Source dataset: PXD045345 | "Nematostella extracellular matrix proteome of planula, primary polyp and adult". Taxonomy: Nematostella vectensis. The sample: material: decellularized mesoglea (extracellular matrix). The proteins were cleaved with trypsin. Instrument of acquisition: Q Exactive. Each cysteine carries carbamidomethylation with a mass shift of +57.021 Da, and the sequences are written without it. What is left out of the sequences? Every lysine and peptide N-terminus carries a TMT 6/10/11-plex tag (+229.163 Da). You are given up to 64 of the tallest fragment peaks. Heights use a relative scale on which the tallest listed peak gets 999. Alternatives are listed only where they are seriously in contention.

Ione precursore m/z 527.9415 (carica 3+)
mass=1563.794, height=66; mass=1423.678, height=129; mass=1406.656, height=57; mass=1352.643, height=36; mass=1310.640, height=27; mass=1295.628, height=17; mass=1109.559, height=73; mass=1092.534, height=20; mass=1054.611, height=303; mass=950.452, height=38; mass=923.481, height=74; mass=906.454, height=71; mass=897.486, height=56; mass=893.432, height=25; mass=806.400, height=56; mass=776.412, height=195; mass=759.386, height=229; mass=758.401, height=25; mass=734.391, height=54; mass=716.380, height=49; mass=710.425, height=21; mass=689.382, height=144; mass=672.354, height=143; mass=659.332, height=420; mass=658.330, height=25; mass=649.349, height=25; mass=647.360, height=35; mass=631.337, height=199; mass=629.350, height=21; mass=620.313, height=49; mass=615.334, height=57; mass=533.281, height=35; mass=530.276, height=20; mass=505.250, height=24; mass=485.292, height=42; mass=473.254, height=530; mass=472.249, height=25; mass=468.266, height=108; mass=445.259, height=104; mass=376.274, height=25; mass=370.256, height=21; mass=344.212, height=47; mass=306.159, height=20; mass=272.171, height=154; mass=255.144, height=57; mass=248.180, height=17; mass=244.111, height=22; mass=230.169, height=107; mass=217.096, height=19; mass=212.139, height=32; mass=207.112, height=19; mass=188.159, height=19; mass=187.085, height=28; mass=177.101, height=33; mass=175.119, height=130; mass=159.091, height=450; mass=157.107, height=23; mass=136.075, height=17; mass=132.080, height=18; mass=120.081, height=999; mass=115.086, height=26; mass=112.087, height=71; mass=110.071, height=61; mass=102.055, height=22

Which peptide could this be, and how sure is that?
1. GGEWFSGFGRPR [very strong]

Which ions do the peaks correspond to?
F immonium = 120.081; b3 = 473.254; W immonium = 159.091; b4 = 659.332; y7-17 = 759.386; a4 = 631.337; y7 = 776.412; y2 = 272.171; y6 = 689.382; y6-17 = 672.354; y1 = 175.119; y4-17 = 468.266; tag ion = 230.169; a3 = 445.259; y8 = 923.481; y9 = 1109.559; y8-17 = 906.454; R-17 immonium = 112.087; y2-17 = 255.144; y5-17 = 615.334; b5 = 806.400; b2 = 344.212; y4 = 485.292; b7 = 950.452; b10 = 1310.640; y7-18 = 758.401; b6 = 893.432; y1-18 = 157.107; E immonium = 102.055; y9-17 = 1092.534; y11 = 1295.628

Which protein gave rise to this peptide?
NADH dehydrogenase [ubiquinone] flavoprotein 1, mitochondrial (NEMVEDRAFT_v1g181539, A7RST7), residues 269 to 280.

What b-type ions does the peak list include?
b2, b3, b4, b5, b6, b7 and b10.

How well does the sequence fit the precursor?
The error is -1.5 ppm, given a calculated m/z of 527.9423.

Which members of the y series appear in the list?
y1, y2, y4, y6, y7, y8, y9 and y11.